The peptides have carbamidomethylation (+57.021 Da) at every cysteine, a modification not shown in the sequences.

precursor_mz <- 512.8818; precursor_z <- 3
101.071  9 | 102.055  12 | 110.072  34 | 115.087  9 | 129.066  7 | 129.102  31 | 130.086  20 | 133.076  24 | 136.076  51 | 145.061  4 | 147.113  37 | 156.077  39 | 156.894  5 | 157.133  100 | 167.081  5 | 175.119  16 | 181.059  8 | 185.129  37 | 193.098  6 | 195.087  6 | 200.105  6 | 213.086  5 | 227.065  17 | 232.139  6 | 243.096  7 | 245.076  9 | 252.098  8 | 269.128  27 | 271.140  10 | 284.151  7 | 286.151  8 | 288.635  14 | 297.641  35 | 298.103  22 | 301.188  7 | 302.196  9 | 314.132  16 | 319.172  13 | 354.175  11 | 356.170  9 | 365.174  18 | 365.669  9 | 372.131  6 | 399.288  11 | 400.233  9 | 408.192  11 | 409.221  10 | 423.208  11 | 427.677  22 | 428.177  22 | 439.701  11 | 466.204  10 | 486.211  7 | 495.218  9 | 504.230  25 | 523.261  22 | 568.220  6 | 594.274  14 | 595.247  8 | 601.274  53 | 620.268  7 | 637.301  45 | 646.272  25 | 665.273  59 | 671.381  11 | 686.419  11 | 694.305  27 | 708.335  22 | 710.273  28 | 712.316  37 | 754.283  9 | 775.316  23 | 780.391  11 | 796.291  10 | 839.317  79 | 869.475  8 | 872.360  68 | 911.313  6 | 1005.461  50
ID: ERHNGYDPCNM[Oxidation]K (prob. 99%)
Calculated mass: 1535.6245 Da
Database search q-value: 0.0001
Neutral mass: 1535.624 Da
Order taken from the database: E1-R2, Y6-D7, N10-M11
Explained peaks: a1 = 102.055 | imm. H = 110.072 | y1-H2O = 129.102 | y1-NH3 = 130.086 | imm. Y = 136.076 | y1 = 147.113 | b4++ = 269.128 | b2 = 286.151 | b5-H2O++ = 288.635 | b5++ = 297.641 | internal PCN = 372.131 | y3 = 408.192 | b3 = 423.208 | b7-H2O++ = 427.677 | b7-NH3++ = 428.177 | y4 = 568.220 | b5 = 594.274 | y5-CH4SO = 601.274 | y5 = 665.273 | b7 = 872.360

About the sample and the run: Sample source (organism): Danio rerio. Conditions of this sample: material: larval heads. The enzyme used for digestion was trypsin. Acquisition instrument: Q Exactive. The software merged each recognised isotope cluster into one peak at charge 1.